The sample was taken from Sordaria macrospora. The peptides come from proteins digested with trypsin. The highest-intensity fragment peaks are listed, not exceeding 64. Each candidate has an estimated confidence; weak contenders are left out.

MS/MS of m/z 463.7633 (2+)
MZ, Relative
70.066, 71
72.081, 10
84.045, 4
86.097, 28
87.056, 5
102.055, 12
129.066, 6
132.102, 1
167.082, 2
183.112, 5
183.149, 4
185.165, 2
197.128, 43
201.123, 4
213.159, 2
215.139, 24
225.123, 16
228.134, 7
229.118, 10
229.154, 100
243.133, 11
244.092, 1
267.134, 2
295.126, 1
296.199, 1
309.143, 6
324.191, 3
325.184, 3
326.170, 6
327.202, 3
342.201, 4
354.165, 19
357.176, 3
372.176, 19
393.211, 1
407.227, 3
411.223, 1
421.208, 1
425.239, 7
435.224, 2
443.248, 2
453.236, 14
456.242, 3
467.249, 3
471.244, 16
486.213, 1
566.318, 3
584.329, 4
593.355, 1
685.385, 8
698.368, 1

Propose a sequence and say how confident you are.
EIEVINPL
Reliability: high, 99%

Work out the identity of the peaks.
y2	229.154
immonium P	70.066
immonium L/I	86.097
a2	215.139
b3-H2O	354.165
b3	372.176
b4	471.244
b2-H2O	225.123
b4-H2O	453.236
a1	102.055
b2	243.133
immonium V	72.081
int(EV)	229.118
int(IN)	228.134
y3-NH3	326.170
immonium N	87.056
int(EV-CO)	201.123
int(IEV)	342.201
b5	584.329
immonium E-H2O	84.045
int(IEV-H2O)	324.191
int(VIN)	327.202
y3-H2O	325.184
int(EVIN)	456.242
b5-H2O	566.318
int(VI)	213.159
int(VI-CO)	185.165
a4	443.248
b6	698.368
y1	132.102

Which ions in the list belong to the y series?
y1 and y2.

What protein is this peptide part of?
Obg-like ATPase 1 (SMACR_04940, A0A8S8ZFH1), residues 418 to 425.

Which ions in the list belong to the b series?
b2, b3, b4, b5 and b6.

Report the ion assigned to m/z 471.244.
The peak at m/z 471.244 is b4: the first 4 residues (EIEV), charge 1+.